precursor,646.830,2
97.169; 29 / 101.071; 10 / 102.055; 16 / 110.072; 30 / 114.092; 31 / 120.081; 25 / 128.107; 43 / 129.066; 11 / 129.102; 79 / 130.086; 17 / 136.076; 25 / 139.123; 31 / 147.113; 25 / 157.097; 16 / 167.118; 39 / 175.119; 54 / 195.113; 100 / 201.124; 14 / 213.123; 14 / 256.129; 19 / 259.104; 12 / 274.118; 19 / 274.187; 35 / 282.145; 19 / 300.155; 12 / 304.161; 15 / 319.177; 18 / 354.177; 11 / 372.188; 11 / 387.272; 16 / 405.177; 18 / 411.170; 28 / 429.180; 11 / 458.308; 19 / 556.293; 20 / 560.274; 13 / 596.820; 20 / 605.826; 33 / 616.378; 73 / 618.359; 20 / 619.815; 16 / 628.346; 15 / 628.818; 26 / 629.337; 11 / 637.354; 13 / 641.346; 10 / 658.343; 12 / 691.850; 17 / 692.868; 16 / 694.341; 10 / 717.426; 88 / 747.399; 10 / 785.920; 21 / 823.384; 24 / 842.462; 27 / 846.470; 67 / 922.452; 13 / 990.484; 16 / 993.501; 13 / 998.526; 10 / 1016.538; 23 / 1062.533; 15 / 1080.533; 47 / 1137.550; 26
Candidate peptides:
1. [+42.0106]-LGSM[+15.9949]ETGTALVR: 80%
2. other: 20%
Explained peaks: 102.055 is imm E, 128.107 is a1, 175.119 is y1, 195.113 is b2-H2O, 213.123 is b2, 274.187 is y2, 282.145 is b3-H2O, 300.155 is b3, 387.272 is y3, 429.180 is b4-H2O, 458.308 is y4, 560.274 is y11-H2O(2+), 616.378 is y6, 717.426 is y7, 846.470 is y8, 993.501 is y9, 1016.538 is y10-CH4SO, 1062.533 is y10-H2O, 1080.533 is y10, 1137.550 is y11

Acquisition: The sample is from Drosophila melanogaster. Conditions of this sample: strain: S2R+; material: cells; genotype: control knockdown (lacZ dsRNA). Digestion of the proteins employed trypsin. Recorded with HCD fragmentation (instrument: Q Exactive Plus).